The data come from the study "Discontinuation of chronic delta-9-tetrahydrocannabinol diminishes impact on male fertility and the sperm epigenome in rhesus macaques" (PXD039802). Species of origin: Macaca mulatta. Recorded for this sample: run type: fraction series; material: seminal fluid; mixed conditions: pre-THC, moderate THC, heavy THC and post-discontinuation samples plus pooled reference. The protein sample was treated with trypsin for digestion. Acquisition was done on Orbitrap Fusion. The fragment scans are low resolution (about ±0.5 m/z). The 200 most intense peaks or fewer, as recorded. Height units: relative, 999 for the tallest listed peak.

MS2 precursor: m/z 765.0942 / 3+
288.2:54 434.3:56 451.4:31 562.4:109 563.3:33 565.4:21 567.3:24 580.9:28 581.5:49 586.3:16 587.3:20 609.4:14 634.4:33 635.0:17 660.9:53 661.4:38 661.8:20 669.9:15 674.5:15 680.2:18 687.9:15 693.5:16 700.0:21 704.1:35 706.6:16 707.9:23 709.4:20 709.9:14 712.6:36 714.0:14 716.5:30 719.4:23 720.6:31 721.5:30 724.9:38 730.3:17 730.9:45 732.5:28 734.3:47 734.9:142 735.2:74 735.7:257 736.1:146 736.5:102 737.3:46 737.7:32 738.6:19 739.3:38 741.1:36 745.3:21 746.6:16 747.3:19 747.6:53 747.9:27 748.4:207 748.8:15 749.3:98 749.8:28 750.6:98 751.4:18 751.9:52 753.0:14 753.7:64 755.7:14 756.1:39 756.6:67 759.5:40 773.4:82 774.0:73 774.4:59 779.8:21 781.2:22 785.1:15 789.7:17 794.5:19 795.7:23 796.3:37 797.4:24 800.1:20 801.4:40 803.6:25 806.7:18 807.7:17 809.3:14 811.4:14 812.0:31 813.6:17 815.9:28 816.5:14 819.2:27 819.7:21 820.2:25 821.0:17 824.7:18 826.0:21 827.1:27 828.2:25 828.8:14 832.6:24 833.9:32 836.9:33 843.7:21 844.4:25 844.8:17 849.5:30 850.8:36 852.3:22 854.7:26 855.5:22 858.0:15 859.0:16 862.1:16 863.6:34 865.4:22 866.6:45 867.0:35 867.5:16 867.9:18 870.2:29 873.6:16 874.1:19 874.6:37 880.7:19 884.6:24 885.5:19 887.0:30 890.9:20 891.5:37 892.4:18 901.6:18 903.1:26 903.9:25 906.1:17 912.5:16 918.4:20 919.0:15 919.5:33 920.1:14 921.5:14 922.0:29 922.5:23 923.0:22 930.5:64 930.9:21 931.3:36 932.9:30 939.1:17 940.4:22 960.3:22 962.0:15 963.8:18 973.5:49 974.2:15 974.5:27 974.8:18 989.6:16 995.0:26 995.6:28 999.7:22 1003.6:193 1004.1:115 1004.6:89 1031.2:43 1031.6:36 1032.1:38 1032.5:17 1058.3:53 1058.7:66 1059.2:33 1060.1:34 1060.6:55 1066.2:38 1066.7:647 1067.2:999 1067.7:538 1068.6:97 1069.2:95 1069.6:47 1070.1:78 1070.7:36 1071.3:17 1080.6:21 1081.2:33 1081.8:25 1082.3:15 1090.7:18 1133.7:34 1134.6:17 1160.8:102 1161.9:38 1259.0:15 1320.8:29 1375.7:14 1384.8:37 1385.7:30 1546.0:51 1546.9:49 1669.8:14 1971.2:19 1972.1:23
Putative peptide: [+304.2071]-EQWPQC[+57.0215]PTIK[+304.2071]EIR (confidence 0.99)
Mods: a TMTpro tag on the N-terminus, carbamidomethylation on C6 and a TMTpro tag on K10
Calculated monoisotopic mass: 2292.2546 Da
Intensity explained: 14%
Backbone bonds with an ion: 7 of 12
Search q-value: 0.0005
Order not fixed by the main ion series: P4-Q5, P7-I9, K10-E11, I12-R13
Matched peaks:
y2 288.2
y4 849.5
y7 1160.8
y7^2+ 580.9
y8 1320.8
y8^2+ 660.9
y10 1546.0
y10^2+ 773.4
y11^2+ 866.6
b1 434.3
b2 562.4
b3 748.4
b5 973.5
b6 1133.7
b11^2+ 1003.6
b2 M+1 563.3
b6 M+1 1134.6
y7 M+1 1161.9
y10 M+1 1546.9